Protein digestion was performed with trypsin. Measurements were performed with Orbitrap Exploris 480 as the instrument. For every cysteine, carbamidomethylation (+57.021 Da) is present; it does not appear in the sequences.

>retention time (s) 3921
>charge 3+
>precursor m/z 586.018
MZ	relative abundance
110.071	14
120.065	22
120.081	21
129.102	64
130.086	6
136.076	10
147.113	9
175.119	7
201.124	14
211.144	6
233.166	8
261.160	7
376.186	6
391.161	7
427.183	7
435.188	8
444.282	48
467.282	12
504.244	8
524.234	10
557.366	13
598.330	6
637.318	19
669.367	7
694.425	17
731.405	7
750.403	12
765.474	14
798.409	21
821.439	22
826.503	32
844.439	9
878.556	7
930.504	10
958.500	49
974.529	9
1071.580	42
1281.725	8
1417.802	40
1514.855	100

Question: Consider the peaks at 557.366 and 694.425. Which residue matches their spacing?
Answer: The residue mass of histidine (H) is 137.059, which matches the gap of 137.059.

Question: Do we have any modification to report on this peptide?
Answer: The answer is no.

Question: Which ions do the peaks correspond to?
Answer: {"147.113": "y1 +K", "444.282": "y4 +PLS", "557.366": "y5 +L", "694.425": "y6 +H", "1417.802": "y13", "1514.855": "y14 +P", "129.102": "y1-H2O", "130.086": "y1-NH3", "427.183": "internal PAEE", "524.234": "internal PPAEE", "637.318": "internal PPAEEI", "110.071": "H immonium"}

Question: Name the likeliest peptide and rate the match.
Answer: {"KLPPAEEIIAHLPLSK": "high"}

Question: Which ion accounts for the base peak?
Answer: The annotation at m/z 1514.855 is y14, which stands for the last 14 residues (PPAEEIIAHLPLSK), charge 1+.

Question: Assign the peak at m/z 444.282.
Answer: The ion y4 accounts for m/z 444.282: the last 4 residues (PLSK), charge 1+.

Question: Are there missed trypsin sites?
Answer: 1 in total, after K1.

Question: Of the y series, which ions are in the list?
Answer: y1, y4, y5, y6, y13 and y14.